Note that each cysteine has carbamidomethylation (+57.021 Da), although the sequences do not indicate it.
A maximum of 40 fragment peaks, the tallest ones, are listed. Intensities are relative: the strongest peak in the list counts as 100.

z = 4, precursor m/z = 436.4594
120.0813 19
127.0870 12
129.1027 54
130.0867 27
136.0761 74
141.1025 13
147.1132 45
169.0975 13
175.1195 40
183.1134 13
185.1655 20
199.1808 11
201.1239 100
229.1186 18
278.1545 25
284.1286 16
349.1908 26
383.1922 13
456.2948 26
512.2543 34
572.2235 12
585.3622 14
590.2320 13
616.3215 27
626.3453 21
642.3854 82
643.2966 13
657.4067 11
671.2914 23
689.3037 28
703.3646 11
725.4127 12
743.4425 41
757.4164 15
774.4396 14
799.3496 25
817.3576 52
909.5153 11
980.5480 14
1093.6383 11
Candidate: EHGHEVQVSDLYAMK
Probability: 0.99
Error: -0.5 ppm
Matched intensity: 42%
From protein: Glutathione-regulated potassium-efflux system ancillary protein KefF (kefF, A0ABY3Z1J0)
Taxon: Streptomyces rimosus
Neutral mass: 1741.808 Da
Residues whose order the peaks leave open: E1-E5, V8-L11
What each peak is: 129.1027 y1-H2O, 130.0867 y1-NH3, 136.0761 immonium Y, 147.1132 y1, 278.1545 y2, 349.1908 y3, 512.2543 y4, 572.2235 b5-H2O, 590.2320 b5, 671.2914 b6-H2O, 689.3037 b6, 799.3496 b7-H2O, 817.3576 b7

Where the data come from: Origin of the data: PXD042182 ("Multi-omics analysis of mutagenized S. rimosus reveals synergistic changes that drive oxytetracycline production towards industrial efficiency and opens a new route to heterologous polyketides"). Sampled organism(s): Streptomyces rimosus subsp. rimosus. Sample details: material: cells. Enzyme: trypsin. The data come from Q Exactive HF. Note that fragments of known charge are reported as if singly charged.